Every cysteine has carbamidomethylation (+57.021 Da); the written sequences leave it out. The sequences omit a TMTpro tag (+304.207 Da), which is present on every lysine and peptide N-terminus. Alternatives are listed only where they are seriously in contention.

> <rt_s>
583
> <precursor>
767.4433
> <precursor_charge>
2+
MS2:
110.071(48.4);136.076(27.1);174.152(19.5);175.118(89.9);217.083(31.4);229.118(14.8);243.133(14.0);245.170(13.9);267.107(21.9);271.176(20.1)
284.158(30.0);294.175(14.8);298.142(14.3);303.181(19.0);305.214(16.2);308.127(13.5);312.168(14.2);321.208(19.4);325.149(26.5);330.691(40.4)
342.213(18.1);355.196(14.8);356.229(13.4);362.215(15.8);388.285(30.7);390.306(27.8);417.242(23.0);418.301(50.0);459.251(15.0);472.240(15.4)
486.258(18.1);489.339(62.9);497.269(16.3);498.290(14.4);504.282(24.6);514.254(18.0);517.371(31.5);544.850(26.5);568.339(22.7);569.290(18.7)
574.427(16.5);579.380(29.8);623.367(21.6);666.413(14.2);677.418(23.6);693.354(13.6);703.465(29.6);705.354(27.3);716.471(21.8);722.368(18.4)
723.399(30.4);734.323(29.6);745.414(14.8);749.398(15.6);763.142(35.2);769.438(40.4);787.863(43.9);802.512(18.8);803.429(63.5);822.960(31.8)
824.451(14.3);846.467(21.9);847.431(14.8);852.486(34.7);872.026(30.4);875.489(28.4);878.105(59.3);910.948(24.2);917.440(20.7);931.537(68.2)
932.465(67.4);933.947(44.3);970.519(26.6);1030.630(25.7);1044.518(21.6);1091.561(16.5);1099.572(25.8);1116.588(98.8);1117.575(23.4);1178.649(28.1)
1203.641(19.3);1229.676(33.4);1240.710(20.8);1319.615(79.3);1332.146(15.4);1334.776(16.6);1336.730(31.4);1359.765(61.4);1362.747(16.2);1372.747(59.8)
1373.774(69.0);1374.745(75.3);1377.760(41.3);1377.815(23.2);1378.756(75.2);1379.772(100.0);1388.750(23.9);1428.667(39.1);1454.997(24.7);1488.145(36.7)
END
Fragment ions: y1 = 175.12; y3 = 417.24; y4 = 504.28; y7 = 803.43; y8 = 932.47; y10 = 1116.59; b1 = 418.30; b2 = 489.34; b5 = 802.51; b6 = 931.54; b7 = 1030.63; b10 = 1359.77; y2-NH3 = 271.18; y4-H2O = 486.26; y10-NH3 = 1099.57; a1 = 390.31; a3 = 574.43; intact tag = 305.21
Candidate peptides:
1. LALEAEVSELR, 99%
PTMs: only the fixed ones | Error: -0.9 ppm | Cleavages seen: 9 of 10 | Source protein: Myosin-14 (MYH14, Q7Z406) | Protein's organism: Homo sapiens

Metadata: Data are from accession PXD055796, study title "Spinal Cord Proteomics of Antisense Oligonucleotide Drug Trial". Organism(s): Homo sapiens. Sample details: run type: fraction series; material: spinal cord tissue; extract: high-pH reversed-phase peptide fraction; fraction: 62. The proteins underwent trypsin digestion. Instrument and fragmentation method: Orbitrap Astral, HCD.